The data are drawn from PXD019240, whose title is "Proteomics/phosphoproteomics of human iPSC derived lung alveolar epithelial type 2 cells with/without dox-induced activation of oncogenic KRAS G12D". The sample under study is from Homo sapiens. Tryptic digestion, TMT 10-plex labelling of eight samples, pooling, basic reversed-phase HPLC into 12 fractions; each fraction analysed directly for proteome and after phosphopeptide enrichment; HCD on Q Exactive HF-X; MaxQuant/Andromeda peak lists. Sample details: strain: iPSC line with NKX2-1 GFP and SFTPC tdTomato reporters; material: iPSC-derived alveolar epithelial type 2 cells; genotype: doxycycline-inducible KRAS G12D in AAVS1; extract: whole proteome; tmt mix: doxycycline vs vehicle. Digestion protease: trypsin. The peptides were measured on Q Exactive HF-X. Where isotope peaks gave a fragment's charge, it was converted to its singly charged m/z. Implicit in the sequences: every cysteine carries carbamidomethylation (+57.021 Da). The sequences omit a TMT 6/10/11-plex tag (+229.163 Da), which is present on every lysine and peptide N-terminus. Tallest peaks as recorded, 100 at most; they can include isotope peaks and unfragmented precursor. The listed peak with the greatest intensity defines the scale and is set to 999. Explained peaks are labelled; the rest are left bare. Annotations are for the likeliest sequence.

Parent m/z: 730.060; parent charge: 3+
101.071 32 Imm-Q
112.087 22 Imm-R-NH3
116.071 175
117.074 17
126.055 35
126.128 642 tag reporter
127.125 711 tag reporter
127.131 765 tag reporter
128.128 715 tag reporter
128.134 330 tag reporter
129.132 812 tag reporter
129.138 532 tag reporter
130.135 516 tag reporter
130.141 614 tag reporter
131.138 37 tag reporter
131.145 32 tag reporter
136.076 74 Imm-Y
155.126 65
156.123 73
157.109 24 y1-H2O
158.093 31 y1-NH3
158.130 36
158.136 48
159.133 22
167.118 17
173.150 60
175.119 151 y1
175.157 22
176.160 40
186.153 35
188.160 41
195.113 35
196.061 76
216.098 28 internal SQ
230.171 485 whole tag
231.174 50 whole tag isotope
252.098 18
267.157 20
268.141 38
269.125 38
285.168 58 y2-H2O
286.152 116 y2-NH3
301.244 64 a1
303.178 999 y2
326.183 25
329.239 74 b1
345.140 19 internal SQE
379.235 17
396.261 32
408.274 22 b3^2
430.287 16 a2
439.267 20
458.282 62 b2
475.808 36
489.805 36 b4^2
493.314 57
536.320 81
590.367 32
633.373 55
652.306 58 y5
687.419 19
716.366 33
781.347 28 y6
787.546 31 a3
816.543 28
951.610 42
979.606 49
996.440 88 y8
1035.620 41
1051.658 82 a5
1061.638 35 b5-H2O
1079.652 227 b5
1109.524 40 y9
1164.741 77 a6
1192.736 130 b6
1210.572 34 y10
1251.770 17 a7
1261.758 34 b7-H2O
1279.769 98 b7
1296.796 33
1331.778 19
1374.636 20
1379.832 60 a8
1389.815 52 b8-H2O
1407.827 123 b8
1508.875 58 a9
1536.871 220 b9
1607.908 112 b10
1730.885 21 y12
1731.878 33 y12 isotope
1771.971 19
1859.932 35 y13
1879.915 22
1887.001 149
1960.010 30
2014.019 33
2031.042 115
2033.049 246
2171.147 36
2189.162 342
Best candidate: VEKYTISQEAYDQR
Confidence in the match: 99%
Modifications: only the fixed ones
Formula: C91[13C]8H156N22[15N]2O31
Explained intensity: 79%
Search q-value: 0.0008
Protein match: Tubulin-folding cofactor B (TBCB, Q99426)
Location: 104-117
Measured neutral mass: 2187.158 Da
Order taken from the database: Y11-D12